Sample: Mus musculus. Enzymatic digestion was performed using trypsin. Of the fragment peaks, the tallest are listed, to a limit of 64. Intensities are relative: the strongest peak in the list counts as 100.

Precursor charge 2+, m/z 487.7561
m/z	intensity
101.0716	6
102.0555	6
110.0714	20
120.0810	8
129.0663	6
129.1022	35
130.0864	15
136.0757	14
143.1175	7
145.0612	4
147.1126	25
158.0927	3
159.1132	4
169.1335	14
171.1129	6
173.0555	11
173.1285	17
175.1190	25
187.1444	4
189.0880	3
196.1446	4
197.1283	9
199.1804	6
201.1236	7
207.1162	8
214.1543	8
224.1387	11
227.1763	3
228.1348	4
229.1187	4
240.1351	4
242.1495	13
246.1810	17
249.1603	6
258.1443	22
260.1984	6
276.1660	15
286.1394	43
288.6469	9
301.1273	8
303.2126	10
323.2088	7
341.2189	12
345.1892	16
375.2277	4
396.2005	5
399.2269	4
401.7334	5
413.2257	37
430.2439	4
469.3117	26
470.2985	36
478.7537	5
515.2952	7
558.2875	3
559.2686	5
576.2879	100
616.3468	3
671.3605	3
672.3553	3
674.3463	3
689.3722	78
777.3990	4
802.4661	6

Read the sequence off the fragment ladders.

Precursor at m/z 487.7561 and 2+, hence neutral mass 973.498 Da.

y series from the C-terminal end, starting value H2O + H+ (19.018):
y1 175.1190: +156.1012 = R
y2 276.1660: +101.0470 = T
y3 413.2257: +137.0597 = H
y4 576.2879: +163.0622 = Y
y5 689.3722: +113.0843 = L/I
MH+ minus the last y ion: 285.13 = perhaps E + R, or V + W (order unknown)

From the N-terminus, the b series, with one proton (1.007) as its origin:
b2 173.0555: +172.0482 = perhaps D + G (order unknown)
b3 286.1394: +113.0839 = L/I
b4 399.2269: +113.0875 = L/I

These singly charged ions give only part of the sequence: (172.0482 Da)LLYHTR. Read L as L or I.

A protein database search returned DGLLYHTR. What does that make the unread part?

DG weighs 172.048, for the gap of 172.0482.
Whole peptide: calculated 973.498 Da, measured 973.498.

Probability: 0.99
Labelled peaks: {"immonium H": 110.0714, "immonium Y": 136.0757, "GL-CO internal": 143.1175, "a2": 145.0612, "y1-NH3": 158.0927, "GL internal": 171.1129, "b2": 173.0555, "y1": 175.1190, "LL-CO internal": 199.1804, "LL internal": 227.1763, "a3": 258.1443, "y2": 276.1660, "b3": 286.1394, "y4²⁺": 288.6469, "YH internal": 301.1273, "y5²⁺": 345.1892, "y3-NH3": 396.2005, "b4": 399.2269, "y6²⁺": 401.7334, "y3": 413.2257, "y7²⁺": 430.2439, "parent-H2O²⁺": 478.7537, "y4": 576.2879, "y5-H2O": 671.3605, "y5": 689.3722}